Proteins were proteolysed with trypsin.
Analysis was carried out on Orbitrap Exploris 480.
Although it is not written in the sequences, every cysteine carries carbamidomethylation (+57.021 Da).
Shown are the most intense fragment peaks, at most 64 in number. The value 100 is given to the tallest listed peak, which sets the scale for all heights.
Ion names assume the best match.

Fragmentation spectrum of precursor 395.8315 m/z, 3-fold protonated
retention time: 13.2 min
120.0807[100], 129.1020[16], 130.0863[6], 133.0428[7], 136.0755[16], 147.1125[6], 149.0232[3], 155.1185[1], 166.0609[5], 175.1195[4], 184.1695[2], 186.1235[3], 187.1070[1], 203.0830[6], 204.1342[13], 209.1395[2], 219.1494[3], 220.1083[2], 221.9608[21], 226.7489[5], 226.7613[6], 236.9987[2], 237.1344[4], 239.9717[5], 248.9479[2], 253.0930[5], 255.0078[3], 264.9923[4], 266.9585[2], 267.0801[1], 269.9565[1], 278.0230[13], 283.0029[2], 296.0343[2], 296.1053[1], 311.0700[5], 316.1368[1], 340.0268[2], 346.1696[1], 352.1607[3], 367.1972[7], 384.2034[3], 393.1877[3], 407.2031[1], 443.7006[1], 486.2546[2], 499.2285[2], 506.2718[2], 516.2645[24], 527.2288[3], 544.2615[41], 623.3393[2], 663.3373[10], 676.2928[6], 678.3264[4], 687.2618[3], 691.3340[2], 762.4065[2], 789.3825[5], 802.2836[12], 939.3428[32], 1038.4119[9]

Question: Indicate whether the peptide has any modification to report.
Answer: No, nothing to report.

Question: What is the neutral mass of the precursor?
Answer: It is 1184.473 Da, since (m/z − 1.00728) × 3 gives that value.

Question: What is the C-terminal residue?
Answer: That is lysine (K).

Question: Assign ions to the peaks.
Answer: y1 147.1125, y2 204.1342, y3 367.1972, y4 527.2288, y5 687.2618, y6 802.2836, y7 939.3428, y8 1038.4119, b3 384.2034, b4 499.2285, y1-H2O 129.1020, y1-NH3 130.0863, y2-H2O 186.1235, y2-NH3 187.1070, a2 219.1494, internal VH-CO 209.1395, internal VH 237.1344, internal HD 253.0930, internal VHD 352.1607, immonium F 120.0807, immonium C(cam) 133.0428, immonium Y 136.0755

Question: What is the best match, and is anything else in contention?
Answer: FVHDCCYGK
Match confidence: 99%

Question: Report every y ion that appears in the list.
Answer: y1, y2, y3, y4, y5, y6, y7 and y8.

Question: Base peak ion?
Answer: m/z 120.0807 is due to immonium F, that is, the immonium ion of phenylalanine.

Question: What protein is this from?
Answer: Acidic phospholipase A2 braziliase-II (Fragments) (P0DUN4, Bothrops brazili), residues 45 to 53; the same sequence is also encoded elsewhere (other genes: 7).

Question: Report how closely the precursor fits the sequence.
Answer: Theoretical m/z = 395.8320, thus error = -1.4 ppm.